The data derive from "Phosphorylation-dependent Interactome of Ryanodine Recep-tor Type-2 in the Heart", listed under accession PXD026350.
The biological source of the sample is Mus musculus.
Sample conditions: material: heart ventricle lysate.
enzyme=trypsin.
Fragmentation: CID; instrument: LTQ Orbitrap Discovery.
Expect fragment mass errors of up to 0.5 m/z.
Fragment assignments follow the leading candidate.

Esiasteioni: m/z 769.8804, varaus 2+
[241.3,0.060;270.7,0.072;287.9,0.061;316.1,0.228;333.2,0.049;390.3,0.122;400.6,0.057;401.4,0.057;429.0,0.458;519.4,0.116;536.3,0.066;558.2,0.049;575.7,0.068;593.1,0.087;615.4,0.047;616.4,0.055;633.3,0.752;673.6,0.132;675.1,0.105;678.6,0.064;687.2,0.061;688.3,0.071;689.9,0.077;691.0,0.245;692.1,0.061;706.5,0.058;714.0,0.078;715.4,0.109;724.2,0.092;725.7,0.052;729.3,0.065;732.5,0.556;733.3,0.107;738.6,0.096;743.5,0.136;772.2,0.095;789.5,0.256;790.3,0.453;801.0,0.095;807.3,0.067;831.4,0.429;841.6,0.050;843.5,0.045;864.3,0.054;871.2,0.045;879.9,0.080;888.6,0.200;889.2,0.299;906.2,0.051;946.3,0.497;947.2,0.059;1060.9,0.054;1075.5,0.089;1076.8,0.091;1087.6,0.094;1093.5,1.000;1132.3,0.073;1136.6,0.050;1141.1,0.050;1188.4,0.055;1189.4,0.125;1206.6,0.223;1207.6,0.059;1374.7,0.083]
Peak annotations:
390.3,y4
519.4,y5
633.3,y6
732.5,y7
831.4,y8
946.3,y9
1093.5,y10
593.1,b4
807.3,b6
615.4,y6-H2O
616.4,y6-NH3
715.4,y7-NH3
1075.5,y10-H2O
789.5,b6-H2O
888.6,b7-H2O
1374.7,b12-H2O
316.1,b2-NH3 or y3-NH3
1206.6,y11 or b10
733.3,y7 M+1
947.2,y9 M+1
Match: [Carbamidomethyl]-QFIFDVVNEGGEK - 0.35
Neutral mass: 1537.746 Da